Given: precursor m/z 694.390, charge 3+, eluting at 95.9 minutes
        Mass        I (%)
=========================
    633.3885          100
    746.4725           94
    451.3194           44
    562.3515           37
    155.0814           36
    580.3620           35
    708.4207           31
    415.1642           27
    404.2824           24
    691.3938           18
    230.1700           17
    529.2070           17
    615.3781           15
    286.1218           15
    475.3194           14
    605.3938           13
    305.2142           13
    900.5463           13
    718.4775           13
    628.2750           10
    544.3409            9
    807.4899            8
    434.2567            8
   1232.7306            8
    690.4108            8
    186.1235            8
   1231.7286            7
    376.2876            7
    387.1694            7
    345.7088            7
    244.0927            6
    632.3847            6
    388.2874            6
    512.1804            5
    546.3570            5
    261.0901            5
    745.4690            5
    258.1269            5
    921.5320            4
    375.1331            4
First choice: (tmtpro)-VASALPGMENVQEK(tmtpro)
Match confidence: very strong
Matched intensity: 88%
Neutral mass: 2080.148 Da
Matched peaks: b4+ at 633.3885; b5+ at 746.4725; y1+ at 451.3194; b3+ at 562.3515; int PG at 155.0814; y2+ at 580.3620; y3+ at 708.4207; int PGME at 415.1642; b1+ at 404.2824; y3-NH3+ at 691.3938; int PGMEN at 529.2070; b4-H2O+ at 615.3781; int PGM at 286.1218; b2+ at 475.3194; a4+ at 605.3938; cleaved tag at 305.2142; b7+ at 900.5463; a5+ at 718.4775; int PGMENV at 628.2750; b3-H2O+ at 544.3409; y4+ at 807.4899; y3-H2O+ at 690.4108; a1+ at 376.2876; y3-H2O++ at 345.7088; int EN at 244.0927; int ME at 261.0901; y5+ at 921.5320; int MEN at 375.1331

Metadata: Sample origin: Homo sapiens. The proteins underwent trypsin digestion. Acquisition details: instrument Orbitrap Exploris 480, fragmentation HCD.